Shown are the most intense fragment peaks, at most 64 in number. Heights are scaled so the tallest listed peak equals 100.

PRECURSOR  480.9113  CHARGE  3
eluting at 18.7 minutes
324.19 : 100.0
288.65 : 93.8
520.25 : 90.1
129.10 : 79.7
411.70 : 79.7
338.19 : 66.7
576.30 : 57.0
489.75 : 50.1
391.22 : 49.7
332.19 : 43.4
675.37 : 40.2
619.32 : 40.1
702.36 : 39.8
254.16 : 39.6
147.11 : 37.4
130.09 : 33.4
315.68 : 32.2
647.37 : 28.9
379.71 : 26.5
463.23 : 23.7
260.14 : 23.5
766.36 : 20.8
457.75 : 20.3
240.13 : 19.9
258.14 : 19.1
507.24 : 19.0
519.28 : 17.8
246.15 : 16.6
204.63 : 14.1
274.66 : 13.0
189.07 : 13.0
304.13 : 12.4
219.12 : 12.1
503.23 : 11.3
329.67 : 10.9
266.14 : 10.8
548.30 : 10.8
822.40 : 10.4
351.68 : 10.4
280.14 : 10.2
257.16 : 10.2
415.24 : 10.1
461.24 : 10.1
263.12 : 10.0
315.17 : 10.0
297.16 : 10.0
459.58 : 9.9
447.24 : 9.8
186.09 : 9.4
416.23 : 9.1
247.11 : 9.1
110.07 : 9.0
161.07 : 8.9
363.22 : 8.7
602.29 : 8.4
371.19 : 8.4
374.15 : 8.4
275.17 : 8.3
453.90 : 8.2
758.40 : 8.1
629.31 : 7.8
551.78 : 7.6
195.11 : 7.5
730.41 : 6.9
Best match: PRHQGVM[+15.9949]VGMGQK
How sure: confident, 99%
Molecular formula: C59H101N21O17S2 | Monoisotopic mass: 1439.7126 Da | Precursor mass error: -0.3 ppm
Assigned peaks: 147.11 -> y1+, 275.17 -> y2+, 332.19 -> y3+, 463.23 -> y4+, 520.25 -> y5+, 619.32 -> y6+, 766.36 -> y7+, 254.16 -> b2+, 391.22 -> b3+, 519.28 -> b4+, 260.14 -> b4++, 576.30 -> b5+, 288.65 -> b5++, 675.37 -> b6+, 338.19 -> b6++, 822.40 -> b7+, 411.70 -> b7++, 461.24 -> b8++, 489.75 -> b9++, 129.10 -> y1-H2O+, 130.09 -> y1-NH3+, 257.16 -> y2-H2O+, 258.14 -> y2-NH3+, 315.17 -> y3-NH3+, 503.23 -> y5-NH3+, 602.29 -> y6-NH3+, 702.36 -> y7-CH4SO+, 280.14 -> b5-NH3++, 329.67 -> b6-NH3++, 758.40 -> b7-CH4SO+, 363.22 -> a3+, 548.30 -> a5+, 647.37 -> a6+, 459.58 -> p-CH4SO+++, 161.07 -> GM-CO internal, 186.09 -> QG internal, 189.07 -> GM internal, 219.12 -> VM[+15.9949]-CO internal, 247.11 -> VM[+15.9949] internal, 304.13 -> GVM[+15.9949] internal, 374.15 -> GMGQ internal, 110.07 -> imm(H)

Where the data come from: Taxonomy: Homo sapiens. The digestion used trypsin. Spectra were acquired by HCD fragmentation.